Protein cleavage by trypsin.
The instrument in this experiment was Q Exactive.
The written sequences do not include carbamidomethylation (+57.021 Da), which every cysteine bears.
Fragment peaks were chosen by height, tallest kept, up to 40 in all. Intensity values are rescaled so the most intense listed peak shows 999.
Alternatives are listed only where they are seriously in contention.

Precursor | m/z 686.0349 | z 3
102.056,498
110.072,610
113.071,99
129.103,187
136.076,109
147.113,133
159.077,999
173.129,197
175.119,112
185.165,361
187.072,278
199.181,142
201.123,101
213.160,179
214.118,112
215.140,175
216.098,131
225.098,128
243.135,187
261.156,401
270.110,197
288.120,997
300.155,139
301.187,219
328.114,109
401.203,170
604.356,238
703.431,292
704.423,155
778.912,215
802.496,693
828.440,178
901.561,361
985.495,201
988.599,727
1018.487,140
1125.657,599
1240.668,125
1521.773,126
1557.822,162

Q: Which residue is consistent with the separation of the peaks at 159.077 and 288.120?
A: The gap equals 129.043 and corresponds to glutamate (E), which has a residue mass of 129.043.

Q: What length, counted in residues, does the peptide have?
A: Residue count: 19.

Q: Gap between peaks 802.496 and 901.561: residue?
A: A difference of 99.065 is observed; it matches valine (V), residue mass 99.068.

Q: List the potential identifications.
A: TGELVNTTDHSVVVFRPGK
Estimated probability: 99%
Other possibilities: none in contention

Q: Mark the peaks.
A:
102.056,E immonium
110.072,H immonium
129.103,y1-18
147.113,y1
159.077,b2
185.165,int LV-28
187.072,int GE
213.160,int LV
214.118,int VN
215.140,int EL-28
216.098,int NT
225.098,int HS
243.135,int EL
270.110,b3-18
288.120,b3
300.155,int GEL
301.187,y3
401.203,b4
604.356,y5
703.431,y6
778.912,y14^2
802.496,y7
828.440,y15^2
901.561,y8
988.599,y9
1125.657,y10
1240.668,y11

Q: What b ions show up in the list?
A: b2, b3 and b4.